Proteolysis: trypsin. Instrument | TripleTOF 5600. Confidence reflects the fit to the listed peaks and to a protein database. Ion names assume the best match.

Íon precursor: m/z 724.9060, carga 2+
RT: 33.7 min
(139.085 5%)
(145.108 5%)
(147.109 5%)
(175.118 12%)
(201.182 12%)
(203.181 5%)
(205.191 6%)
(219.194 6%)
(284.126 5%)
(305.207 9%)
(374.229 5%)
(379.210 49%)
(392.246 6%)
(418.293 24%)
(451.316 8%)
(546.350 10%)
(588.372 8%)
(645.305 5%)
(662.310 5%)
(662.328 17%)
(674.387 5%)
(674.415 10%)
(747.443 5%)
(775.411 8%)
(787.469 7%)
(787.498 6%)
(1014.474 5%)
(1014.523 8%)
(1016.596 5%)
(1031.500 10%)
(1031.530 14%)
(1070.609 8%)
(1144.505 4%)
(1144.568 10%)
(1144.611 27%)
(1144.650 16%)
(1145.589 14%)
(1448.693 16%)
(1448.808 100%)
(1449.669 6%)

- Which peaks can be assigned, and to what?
  * 175.12 = y1 +R
* 379.21 = y3 +FG
* 662.33 = y6 +PAD
* 775.41 = y7 +L
* 1031.53 = y9 +QQ
* 418.29 = b1 +[iTRAQ8plex]-L
* 546.35 = b2 +Q
* 674.42 = b3 +Q
* 787.50 = b4 +L
* 1070.61 = b7 +PAD
* 645.31 = y6-NH3
* 1448.81 = precursor
* 284.13 = int(PAD)

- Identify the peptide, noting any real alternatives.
  [iTRAQ8plex]-LQQLPADFGR
ID confidence: almost certain
Close rivals: none in contention

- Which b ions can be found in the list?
  b1, b2, b3, b4 and b7.